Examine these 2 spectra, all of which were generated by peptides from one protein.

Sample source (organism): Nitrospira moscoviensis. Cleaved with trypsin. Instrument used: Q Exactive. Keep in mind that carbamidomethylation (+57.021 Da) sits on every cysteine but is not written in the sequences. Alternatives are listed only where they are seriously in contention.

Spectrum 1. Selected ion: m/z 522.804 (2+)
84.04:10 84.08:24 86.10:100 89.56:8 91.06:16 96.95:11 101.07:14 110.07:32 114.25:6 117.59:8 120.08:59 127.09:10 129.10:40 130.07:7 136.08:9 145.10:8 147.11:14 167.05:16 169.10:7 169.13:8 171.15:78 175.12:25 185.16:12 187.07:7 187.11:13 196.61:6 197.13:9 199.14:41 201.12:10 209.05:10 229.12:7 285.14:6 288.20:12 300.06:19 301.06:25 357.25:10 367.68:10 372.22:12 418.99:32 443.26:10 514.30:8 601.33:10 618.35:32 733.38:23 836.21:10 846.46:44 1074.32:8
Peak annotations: 86.10 -> imm L/I | 171.15 -> a2 | 846.46 -> y8 | 199.14 -> b2 | 618.35 -> y6 | 175.12 -> y1 | 733.38 -> y7 | 288.20 -> y2 | 601.33 -> y6-NH3 | 201.12 -> internal SL | 514.30 -> parent-NH3 2+ | 187.07 -> internal DA | 229.12 -> internal LD
Putative IDs:
- VVLDATASLR: near certain

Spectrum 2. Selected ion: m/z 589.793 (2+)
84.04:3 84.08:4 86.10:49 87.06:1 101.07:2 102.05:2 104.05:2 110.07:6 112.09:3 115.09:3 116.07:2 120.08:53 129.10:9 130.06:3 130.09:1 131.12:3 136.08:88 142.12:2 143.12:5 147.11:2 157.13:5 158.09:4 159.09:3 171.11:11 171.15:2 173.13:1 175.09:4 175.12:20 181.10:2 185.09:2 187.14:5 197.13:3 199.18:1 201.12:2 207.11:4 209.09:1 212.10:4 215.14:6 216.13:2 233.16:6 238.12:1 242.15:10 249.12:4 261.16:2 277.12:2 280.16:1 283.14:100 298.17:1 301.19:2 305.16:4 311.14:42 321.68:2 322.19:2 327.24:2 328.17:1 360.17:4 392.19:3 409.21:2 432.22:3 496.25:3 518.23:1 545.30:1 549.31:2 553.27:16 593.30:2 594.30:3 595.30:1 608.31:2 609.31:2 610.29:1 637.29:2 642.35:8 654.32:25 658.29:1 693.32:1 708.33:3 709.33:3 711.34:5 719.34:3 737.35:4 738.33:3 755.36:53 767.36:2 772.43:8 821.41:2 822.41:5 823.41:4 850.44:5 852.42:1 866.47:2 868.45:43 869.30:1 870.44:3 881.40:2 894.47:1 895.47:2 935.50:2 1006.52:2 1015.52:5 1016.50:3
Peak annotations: 283.14 -> a2 | 136.08 -> imm Y | 120.08 -> imm F | 755.36 -> y7 | 86.10 -> imm L/I | 868.45 -> y8 | 311.14 -> b2 | 654.32 -> y6 | 175.12 -> y1 | 553.27 -> y5 | 215.14 -> internal IT | 233.16 -> internal FI-CO | 850.44 -> y8-H2O | 1015.52 -> y9 | 187.14 -> internal IT-CO | 158.09 -> y1-NH3 | 737.35 -> y7-H2O | 305.16 -> y2-NH3 | 496.25 -> y4 | 197.13 -> internal IT-H2O | 112.09 -> imm R-NH3 | 392.19 -> y3-NH3 | 738.33 -> y7-NH3 | 409.21 -> y3 | 322.19 -> y2 | 261.16 -> internal FI | 637.29 -> y6-NH3 | 608.31 -> b5-H2O
Putative IDs:
- YFITTGSSFR: near certain
Probable co-eluting peptide: VAAIIDSMTVR [z=2] - 171.11 -> b2 | 242.15 -> b3 | 593.30 -> y5 | 708.33 -> y6 | 821.41 -> y7

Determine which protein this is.
Uncharacterized protein (NITMOv2_4842, A0A0K2GJS9).

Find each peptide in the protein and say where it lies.
YFITTGSSFR (370-379), VVLDATASLR (426-435).

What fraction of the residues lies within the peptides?
4% of the protein: 20 of 490 residues.